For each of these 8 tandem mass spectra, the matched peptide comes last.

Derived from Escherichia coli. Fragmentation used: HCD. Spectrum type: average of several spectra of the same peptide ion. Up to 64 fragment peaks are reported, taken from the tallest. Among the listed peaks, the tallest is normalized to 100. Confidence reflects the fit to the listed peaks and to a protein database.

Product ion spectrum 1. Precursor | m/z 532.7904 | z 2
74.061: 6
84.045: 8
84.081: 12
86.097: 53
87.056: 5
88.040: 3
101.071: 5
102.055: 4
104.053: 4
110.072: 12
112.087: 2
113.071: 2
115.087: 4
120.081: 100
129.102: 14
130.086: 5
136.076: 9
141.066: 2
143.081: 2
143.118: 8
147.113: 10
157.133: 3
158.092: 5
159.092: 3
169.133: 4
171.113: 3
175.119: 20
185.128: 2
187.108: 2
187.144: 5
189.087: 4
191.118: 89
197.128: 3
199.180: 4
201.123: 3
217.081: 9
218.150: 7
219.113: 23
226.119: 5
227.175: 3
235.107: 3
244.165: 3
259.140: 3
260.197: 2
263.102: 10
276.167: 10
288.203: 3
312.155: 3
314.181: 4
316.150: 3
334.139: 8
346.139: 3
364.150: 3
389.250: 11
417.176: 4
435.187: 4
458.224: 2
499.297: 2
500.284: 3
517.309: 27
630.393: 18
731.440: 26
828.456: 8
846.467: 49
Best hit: AFDTLQITR
ID confidence: very high
Bonds covered: 7 of 8
From protein: Catecholate siderophore receptor Fiu (fiu, P75780)
Residues the ladder does not order: A1-F2
Peak labels:
74.061: 6 [Imm-T]
84.045: 8 [Imm-Q-NH3]
84.081: 12 [n/a]
86.097: 53 [Imm-L/I]
87.056: 5 [n/a]
88.040: 3 [Imm-D]
101.071: 5 [Imm-Q]
102.055: 4 [n/a]
104.053: 4 [n/a]
110.072: 12 [n/a]
112.087: 2 [Imm-R-NH3]
113.071: 2 [n/a]
115.087: 4 [n/a]
120.081: 100 [Imm-F]
129.102: 14 [n/a]
130.086: 5 [n/a]
136.076: 9 [n/a]
141.066: 2 [n/a]
143.081: 2 [n/a]
143.118: 8 [n/a]
147.113: 10 [n/a]
157.133: 3 [n/a]
158.092: 5 [y1-NH3]
159.092: 3 [n/a]
169.133: 4 [n/a]
171.113: 3 [n/a]
175.119: 20 [y1]
185.128: 2 [n/a]
187.108: 2 [n/a]
187.144: 5 [n/a]
189.087: 4 [int(DT-CO)]
191.118: 89 [a2]
197.128: 3 [n/a]
199.180: 4 [n/a]
201.123: 3 [n/a]
217.081: 9 [int(DT)]
218.150: 7 [n/a]
219.113: 23 [b2]
226.119: 5 [n/a]
227.175: 3 [n/a]
235.107: 3 [int(FD-CO)]
244.165: 3 [n/a]
259.140: 3 [y2-NH3]
260.197: 2 [n/a]
263.102: 10 [int(FD)]
276.167: 10 [y2]
288.203: 3 [n/a]
312.155: 3 [n/a]
314.181: 4 [n/a]
316.150: 3 [n/a]
334.139: 8 [b3]
346.139: 3 [int(FDT-H2O)]
364.150: 3 [int(FDT)]
389.250: 11 [y3]
417.176: 4 [b4-H2O]
435.187: 4 [b4]
458.224: 2 [int(DTLQ)]
499.297: 2 [y4-H2O]
500.284: 3 [y4-NH3]
517.309: 27 [y4]
630.393: 18 [y5]
731.440: 26 [y6]
828.456: 8 [y7-H2O]
846.467: 49 [y7]

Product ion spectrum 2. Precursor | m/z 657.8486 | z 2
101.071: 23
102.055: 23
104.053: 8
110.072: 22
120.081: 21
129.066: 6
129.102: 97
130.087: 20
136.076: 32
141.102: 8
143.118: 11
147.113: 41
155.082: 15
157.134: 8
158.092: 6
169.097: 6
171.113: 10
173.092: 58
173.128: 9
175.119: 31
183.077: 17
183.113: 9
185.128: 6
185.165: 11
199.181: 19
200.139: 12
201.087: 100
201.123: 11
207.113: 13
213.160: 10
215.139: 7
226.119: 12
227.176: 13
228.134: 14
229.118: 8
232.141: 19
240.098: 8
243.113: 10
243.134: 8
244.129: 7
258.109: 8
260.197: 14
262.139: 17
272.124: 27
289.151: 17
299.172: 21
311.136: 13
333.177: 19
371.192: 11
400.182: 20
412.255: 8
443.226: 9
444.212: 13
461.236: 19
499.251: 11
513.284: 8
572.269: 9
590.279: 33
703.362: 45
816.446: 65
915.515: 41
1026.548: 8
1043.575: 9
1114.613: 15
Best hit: AEAQVIIEQAN[Deamidated]K
ID confidence: very high
Bonds covered: 10 of 11
From protein: ATP synthase subunit b (atpF, P0ABA0)
Residues the ladder does not order: A1-E2
Peak labels:
101.071: 23 [Imm-Q]
102.055: 23 [Imm-E]
104.053: 8 [n/a]
110.072: 22 [n/a]
120.081: 21 [n/a]
129.066: 6 [n/a]
129.102: 97 [y1-H2O]
130.087: 20 [y1-NH3]
136.076: 32 [n/a]
141.102: 8 [n/a]
143.118: 11 [n/a]
147.113: 41 [y1]
155.082: 15 [n/a]
157.134: 8 [n/a]
158.092: 6 [n/a]
169.097: 6 [n/a]
171.113: 10 [n/a]
173.092: 58 [a2]
173.128: 9 [n/a]
175.119: 31 [n/a]
183.077: 17 [b2-H2O]
183.113: 9 [n/a]
185.128: 6 [n/a]
185.165: 11 [int(VI-CO)]
199.181: 19 [int(II-CO)]
200.139: 12 [int(QV-CO)]
201.087: 100 [b2]
201.123: 11 [n/a]
207.113: 13 [n/a]
213.160: 10 [int(VI)]
215.139: 7 [int(IE-CO)]
226.119: 12 [n/a]
227.176: 13 [int(II)]
228.134: 14 [int(QV)]
229.118: 8 [n/a]
232.141: 19 [n/a]
240.098: 8 [int(EQ-H2O)]
243.113: 10 [n/a]
243.134: 8 [int(IE)]
244.129: 7 [a3]
258.109: 8 [int(EQ)]
260.197: 14 [n/a]
262.139: 17 [y2]
272.124: 27 [b3]
289.151: 17 [n/a]
299.172: 21 [int(AQV)]
311.136: 13 [n/a]
333.177: 19 [y3]
371.192: 11 [int(IEQ)]
400.182: 20 [b4]
412.255: 8 [int(AQVI)]
443.226: 9 [y4-H2O]
444.212: 13 [y4-NH3]
461.236: 19 [y4]
499.251: 11 [b5]
513.284: 8 [y9-H2O 2+]
572.269: 9 [y5-H2O]
590.279: 33 [y5]
703.362: 45 [y6]
816.446: 65 [y7]
915.515: 41 [y8]
1026.548: 8 [y9-NH3]
1043.575: 9 [y9]
1114.613: 15 [y10]

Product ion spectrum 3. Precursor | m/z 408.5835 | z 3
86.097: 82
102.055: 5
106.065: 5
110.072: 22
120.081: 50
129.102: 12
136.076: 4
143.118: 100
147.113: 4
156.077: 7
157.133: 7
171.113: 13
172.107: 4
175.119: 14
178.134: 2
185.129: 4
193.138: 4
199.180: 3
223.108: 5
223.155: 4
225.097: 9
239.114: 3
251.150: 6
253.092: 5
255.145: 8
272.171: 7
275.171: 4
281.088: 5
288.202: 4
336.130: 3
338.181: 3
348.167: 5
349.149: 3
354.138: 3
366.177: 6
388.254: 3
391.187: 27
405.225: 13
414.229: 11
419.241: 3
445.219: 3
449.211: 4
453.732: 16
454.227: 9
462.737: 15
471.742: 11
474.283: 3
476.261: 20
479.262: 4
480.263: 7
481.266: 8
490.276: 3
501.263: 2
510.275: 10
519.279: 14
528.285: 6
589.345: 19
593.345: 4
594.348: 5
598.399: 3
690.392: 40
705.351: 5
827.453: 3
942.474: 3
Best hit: ALIAQEPLLGAK
ID confidence: high
Bonds covered: 4 of 11
From protein: Penicillin-binding protein activator LpoA (lpoA, P45464)
Residues the ladder does not order: A1-L2, I3-L8, G10-A11
Peak labels:
86.097: 82 [Imm-L/I]
102.055: 5 [Imm-E]
106.065: 5 [n/a]
110.072: 22 [n/a]
120.081: 50 [n/a]
129.102: 12 [y1-H2O]
136.076: 4 [n/a]
143.118: 100 [n/a]
147.113: 4 [y1]
156.077: 7 [n/a]
157.133: 7 [a2]
171.113: 13 [n/a]
172.107: 4 [n/a]
175.119: 14 [n/a]
178.134: 2 [n/a]
185.129: 4 [b2]
193.138: 4 [n/a]
199.180: 3 [n/a]
223.108: 5 [n/a]
223.155: 4 [n/a]
225.097: 9 [n/a]
239.114: 3 [n/a]
251.150: 6 [n/a]
253.092: 5 [n/a]
255.145: 8 [n/a]
272.171: 7 [n/a]
275.171: 4 [y3]
281.088: 5 [n/a]
288.202: 4 [n/a]
336.130: 3 [n/a]
338.181: 3 [n/a]
348.167: 5 [n/a]
349.149: 3 [n/a]
354.138: 3 [n/a]
366.177: 6 [n/a]
388.254: 3 [y4]
391.187: 27 [n/a]
405.225: 13 [n/a]
414.229: 11 [n/a]
419.241: 3 [y8-H2O 2+]
445.219: 3 [n/a]
449.211: 4 [n/a]
453.732: 16 [n/a]
454.227: 9 [n/a]
462.737: 15 [n/a]
471.742: 11 [n/a]
474.283: 3 [n/a]
476.261: 20 [n/a]
479.262: 4 [n/a]
480.263: 7 [n/a]
481.266: 8 [n/a]
490.276: 3 [n/a]
501.263: 2 [n/a]
510.275: 10 [n/a]
519.279: 14 [n/a]
528.285: 6 [n/a]
589.345: 19 [n/a]
593.345: 4 [n/a]
594.348: 5 [n/a]
598.399: 3 [n/a]
690.392: 40 [n/a]
705.351: 5 [n/a]
827.453: 3 [n/a]
942.474: 3 [n/a]

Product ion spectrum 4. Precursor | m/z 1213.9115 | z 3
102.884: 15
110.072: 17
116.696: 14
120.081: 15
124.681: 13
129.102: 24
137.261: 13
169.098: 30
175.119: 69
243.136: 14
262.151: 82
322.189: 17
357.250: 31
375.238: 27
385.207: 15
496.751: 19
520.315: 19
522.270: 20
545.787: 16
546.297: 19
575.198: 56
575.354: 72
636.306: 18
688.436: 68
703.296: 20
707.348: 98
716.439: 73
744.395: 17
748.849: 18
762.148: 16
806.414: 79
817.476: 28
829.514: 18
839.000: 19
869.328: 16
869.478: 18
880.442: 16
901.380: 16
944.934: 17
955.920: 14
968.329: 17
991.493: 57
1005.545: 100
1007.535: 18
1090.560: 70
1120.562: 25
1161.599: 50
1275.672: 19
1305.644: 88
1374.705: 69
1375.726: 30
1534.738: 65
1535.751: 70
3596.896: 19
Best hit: ALHEANAVGQVAGGVPAMC[Carbamidomethyl]DGVTQ[Deamidated]GQDGMELSLLSR
ID confidence: very high
Bonds covered: 20 of 35
From protein: Phosphogluconate dehydratase (edd, P0ADF6)
Residues the ladder does not order: A1-H3, E4-A5, G9-Q10, P16-V22, T23-Q24, G25-Q26, G28-M29, S32-L33
Peak labels:
102.884: 15 [n/a]
110.072: 17 [Imm-H]
116.696: 14 [n/a]
120.081: 15 [n/a]
124.681: 13 [n/a]
129.102: 24 [n/a]
137.261: 13 [n/a]
169.098: 30 [int(PA)]
175.119: 69 [y1]
243.136: 14 [int(EL)]
262.151: 82 [y2]
322.189: 17 [b3]
357.250: 31 [n/a]
375.238: 27 [y3]
385.207: 15 [n/a]
496.751: 19 [n/a]
520.315: 19 [n/a]
522.270: 20 [b5]
545.787: 16 [b11 2+]
546.297: 19 [b11 2+ 13C]
575.198: 56 [int(PAMC[Carbamidomethyl]D)]
575.354: 72 [y5]
636.306: 18 [b6]
688.436: 68 [y6]
703.296: 20 [n/a]
707.348: 98 [b7]
716.439: 73 [n/a]
744.395: 17 [n/a]
748.849: 18 [n/a]
762.148: 16 [n/a]
806.414: 79 [b8]
817.476: 28 [y7]
829.514: 18 [n/a]
839.000: 19 [n/a]
869.328: 16 [n/a]
869.478: 18 [n/a]
880.442: 16 [n/a]
901.380: 16 [n/a]
944.934: 17 [n/a]
955.920: 14 [n/a]
968.329: 17 [n/a]
991.493: 57 [b10]
1005.545: 100 [y9]
1007.535: 18 [n/a]
1090.560: 70 [b11]
1120.562: 25 [y10]
1161.599: 50 [b12]
1275.672: 19 [b14]
1305.644: 88 [y12]
1374.705: 69 [b15]
1375.726: 30 [b15 13C]
1534.738: 65 [n/a]
1535.751: 70 [y14]
3596.896: 19 [n/a]

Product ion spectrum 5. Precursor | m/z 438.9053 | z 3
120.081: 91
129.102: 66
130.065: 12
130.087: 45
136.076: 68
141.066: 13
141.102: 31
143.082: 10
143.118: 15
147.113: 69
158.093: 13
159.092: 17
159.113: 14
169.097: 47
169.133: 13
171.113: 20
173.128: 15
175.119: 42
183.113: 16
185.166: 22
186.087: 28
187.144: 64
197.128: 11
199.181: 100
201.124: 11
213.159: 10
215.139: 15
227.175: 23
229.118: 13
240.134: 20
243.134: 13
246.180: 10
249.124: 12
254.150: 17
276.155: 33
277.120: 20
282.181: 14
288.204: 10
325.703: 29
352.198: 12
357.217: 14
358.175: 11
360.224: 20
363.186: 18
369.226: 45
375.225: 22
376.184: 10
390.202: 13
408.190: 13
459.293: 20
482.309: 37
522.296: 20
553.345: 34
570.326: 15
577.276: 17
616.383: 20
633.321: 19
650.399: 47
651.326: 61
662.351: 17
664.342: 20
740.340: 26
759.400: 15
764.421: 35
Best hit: ANLGSLGDQVNVK
ID confidence: high
Bonds covered: 6 of 12
From protein: Large ribosomal subunit protein bL9 (rplI, P0A7R1)
Residues the ladder does not order: A1-N2, L3-L6, G7-Q9
Peak labels:
120.081: 91 [n/a]
129.102: 66 [y1-H2O]
130.065: 12 [n/a]
130.087: 45 [y1-NH3]
136.076: 68 [n/a]
141.066: 13 [n/a]
141.102: 31 [n/a]
143.082: 10 [n/a]
143.118: 15 [n/a]
147.113: 69 [y1]
158.093: 13 [a2]
159.092: 17 [n/a]
159.113: 14 [n/a]
169.097: 47 [n/a]
169.133: 13 [n/a]
171.113: 20 [n/a]
173.128: 15 [n/a]
175.119: 42 [n/a]
183.113: 16 [n/a]
185.166: 22 [n/a]
186.087: 28 [b2]
187.144: 64 [n/a]
197.128: 11 [n/a]
199.181: 100 [n/a]
201.124: 11 [n/a]
213.159: 10 [n/a]
215.139: 15 [n/a]
227.175: 23 [n/a]
229.118: 13 [n/a]
240.134: 20 [n/a]
243.134: 13 [n/a]
246.180: 10 [y2]
249.124: 12 [n/a]
254.150: 17 [n/a]
276.155: 33 [n/a]
277.120: 20 [n/a]
282.181: 14 [n/a]
288.204: 10 [n/a]
325.703: 29 [n/a]
352.198: 12 [n/a]
357.217: 14 [n/a]
358.175: 11 [n/a]
360.224: 20 [y3]
363.186: 18 [n/a]
369.226: 45 [n/a]
375.225: 22 [n/a]
376.184: 10 [n/a]
390.202: 13 [n/a]
408.190: 13 [n/a]
459.293: 20 [y4]
482.309: 37 [n/a]
522.296: 20 [n/a]
553.345: 34 [n/a]
570.326: 15 [y5-NH3]
577.276: 17 [n/a]
616.383: 20 [n/a]
633.321: 19 [n/a]
650.399: 47 [n/a]
651.326: 61 [n/a]
662.351: 17 [n/a]
664.342: 20 [n/a]
740.340: 26 [n/a]
759.400: 15 [y7]
764.421: 35 [n/a]

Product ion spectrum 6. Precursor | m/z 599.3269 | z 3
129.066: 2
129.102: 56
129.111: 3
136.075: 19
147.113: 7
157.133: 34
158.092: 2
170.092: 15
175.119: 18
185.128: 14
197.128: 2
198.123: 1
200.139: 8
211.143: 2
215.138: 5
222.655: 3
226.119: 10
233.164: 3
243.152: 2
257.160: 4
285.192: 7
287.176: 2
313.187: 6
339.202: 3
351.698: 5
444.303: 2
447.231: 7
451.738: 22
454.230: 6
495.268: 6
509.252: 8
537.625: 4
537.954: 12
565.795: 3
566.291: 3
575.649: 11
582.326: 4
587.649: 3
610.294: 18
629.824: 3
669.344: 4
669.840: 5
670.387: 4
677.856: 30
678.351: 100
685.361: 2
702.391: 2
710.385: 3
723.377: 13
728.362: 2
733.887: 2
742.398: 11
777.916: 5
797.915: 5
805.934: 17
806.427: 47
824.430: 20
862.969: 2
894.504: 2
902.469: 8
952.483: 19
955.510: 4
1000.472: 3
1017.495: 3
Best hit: ALGAKPQIN[Deamidated]AEEEIRR
ID confidence: very high
Bonds covered: 13 of 15
From protein: NH(3)-dependent NAD(+) synthetase (nadE, P18843)
Residues the ladder does not order: A10-E11, I14-R15
Peak labels:
129.066: 2 [int(GA)]
129.102: 56 [n/a]
129.111: 3 [Imm-R]
136.075: 19 [n/a]
147.113: 7 [n/a]
157.133: 34 [a2]
158.092: 2 [y1-NH3]
170.092: 15 [n/a]
175.119: 18 [y1]
185.128: 14 [b2]
197.128: 2 [n/a]
198.123: 1 [int(PQ-CO)]
200.139: 8 [int(AK)]
211.143: 2 [n/a]
215.138: 5 [n/a]
222.655: 3 [y3 2+]
226.119: 10 [int(PQ)]
233.164: 3 [n/a]
243.152: 2 [n/a]
257.160: 4 [int(GAK)]
285.192: 7 [a4]
287.176: 2 [y4 2+]
313.187: 6 [b4]
339.202: 3 [int(PQI)]
351.698: 5 [y5 2+]
444.303: 2 [y3]
447.231: 7 [n/a]
451.738: 22 [y7 2+]
454.230: 6 [int(PQIN[Deamidated])]
495.268: 6 [n/a]
509.252: 8 [y8 2+]
537.625: 4 [n/a]
537.954: 12 [y14 3+]
565.795: 3 [y9 2+]
566.291: 3 [y9 2+ 13C]
575.649: 11 [y15 3+]
582.326: 4 [n/a]
587.649: 3 [n/a]
610.294: 18 [n/a]
629.824: 3 [y10 2+]
669.344: 4 [y11-H2O 2+]
669.840: 5 [y11-NH3 2+]
670.387: 4 [n/a]
677.856: 30 [n/a]
678.351: 100 [y11 2+]
685.361: 2 [y5-NH3]
702.391: 2 [y5]
710.385: 3 [n/a]
723.377: 13 [n/a]
728.362: 2 [n/a]
733.887: 2 [y12-NH3 2+]
742.398: 11 [y12 2+]
777.916: 5 [y13 2+]
797.915: 5 [y14-NH3 2+]
805.934: 17 [n/a]
806.427: 47 [y14 2+]
824.430: 20 [n/a]
862.969: 2 [y15 2+]
894.504: 2 [b9]
902.469: 8 [y7]
952.483: 19 [n/a]
955.510: 4 [n/a]
1000.472: 3 [y8-NH3]
1017.495: 3 [y8]

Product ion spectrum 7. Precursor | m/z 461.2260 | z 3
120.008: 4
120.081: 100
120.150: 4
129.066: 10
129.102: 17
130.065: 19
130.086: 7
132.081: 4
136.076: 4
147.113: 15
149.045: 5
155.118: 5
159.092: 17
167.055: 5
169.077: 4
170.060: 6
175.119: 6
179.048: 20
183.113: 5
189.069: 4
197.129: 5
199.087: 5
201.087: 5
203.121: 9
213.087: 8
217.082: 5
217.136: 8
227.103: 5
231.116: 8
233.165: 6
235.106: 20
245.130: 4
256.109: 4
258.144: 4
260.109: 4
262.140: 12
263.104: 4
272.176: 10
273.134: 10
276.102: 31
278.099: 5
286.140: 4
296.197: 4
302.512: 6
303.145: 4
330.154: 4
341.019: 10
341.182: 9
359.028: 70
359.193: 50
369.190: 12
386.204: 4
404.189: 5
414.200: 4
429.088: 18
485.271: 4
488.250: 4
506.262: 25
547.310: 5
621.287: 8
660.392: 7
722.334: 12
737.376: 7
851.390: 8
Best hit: AGVN[Deamidated]GLFTDFPDK
ID confidence: very high
Bonds covered: 7 of 12
From protein: Glycerophosphodiester phosphodiesterase, periplasmic (glpQ, P09394)
Residues the ladder does not order: A1-G2, V3-F7
Peak labels:
120.008: 4 [n/a]
120.081: 100 [Imm-F]
120.150: 4 [n/a]
129.066: 10 [b2]
129.102: 17 [y1-H2O]
130.065: 19 [n/a]
130.086: 7 [y1-NH3]
132.081: 4 [n/a]
136.076: 4 [n/a]
147.113: 15 [y1]
149.045: 5 [n/a]
155.118: 5 [n/a]
159.092: 17 [n/a]
167.055: 5 [n/a]
169.077: 4 [n/a]
170.060: 6 [n/a]
175.119: 6 [n/a]
179.048: 20 [n/a]
183.113: 5 [n/a]
189.069: 4 [n/a]
197.129: 5 [n/a]
199.087: 5 [n/a]
201.087: 5 [n/a]
203.121: 9 [n/a]
213.087: 8 [n/a]
217.082: 5 [n/a]
217.136: 8 [n/a]
227.103: 5 [n/a]
231.116: 8 [n/a]
233.165: 6 [n/a]
235.106: 20 [n/a]
245.130: 4 [n/a]
256.109: 4 [n/a]
258.144: 4 [n/a]
260.109: 4 [n/a]
262.140: 12 [y2]
263.104: 4 [n/a]
272.176: 10 [n/a]
273.134: 10 [n/a]
276.102: 31 [n/a]
278.099: 5 [n/a]
286.140: 4 [int(N[Deamidated]GL)]
296.197: 4 [n/a]
302.512: 6 [n/a]
303.145: 4 [n/a]
330.154: 4 [n/a]
341.019: 10 [n/a]
341.182: 9 [y3-H2O]
359.028: 70 [n/a]
359.193: 50 [y3]
369.190: 12 [n/a]
386.204: 4 [n/a]
404.189: 5 [n/a]
414.200: 4 [n/a]
429.088: 18 [n/a]
485.271: 4 [n/a]
488.250: 4 [y4-H2O]
506.262: 25 [y4]
547.310: 5 [n/a]
621.287: 8 [y5]
660.392: 7 [n/a]
722.334: 12 [y6]
737.376: 7 [n/a]
851.390: 8 [y7-H2O]

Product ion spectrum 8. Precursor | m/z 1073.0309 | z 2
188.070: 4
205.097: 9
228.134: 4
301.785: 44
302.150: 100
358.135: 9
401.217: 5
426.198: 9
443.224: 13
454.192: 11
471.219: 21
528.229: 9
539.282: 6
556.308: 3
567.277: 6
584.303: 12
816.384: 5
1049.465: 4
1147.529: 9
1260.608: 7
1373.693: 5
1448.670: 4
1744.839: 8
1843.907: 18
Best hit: AGDNIIISQMEHHANIVPW
ID confidence: high
Bonds covered: 8 of 18
From protein: Cysteine desulfurase (sufS, P77444)
Residues the ladder does not order: A1-N4, S8-N15
Peak labels:
188.070: 4 [n/a]
205.097: 9 [y1]
228.134: 4 [int(NI)]
301.785: 44 [n/a]
302.150: 100 [y2]
358.135: 9 [b4]
401.217: 5 [y3]
426.198: 9 [n/a]
443.224: 13 [a5]
454.192: 11 [b5-NH3]
471.219: 21 [b5]
528.229: 9 [n/a]
539.282: 6 [n/a]
556.308: 3 [a6]
567.277: 6 [b6-NH3]
584.303: 12 [b6]
816.384: 5 [b15 2+]
1049.465: 4 [n/a]
1147.529: 9 [n/a]
1260.608: 7 [n/a]
1373.693: 5 [n/a]
1448.670: 4 [y12]
1744.839: 8 [b16]
1843.907: 18 [b17]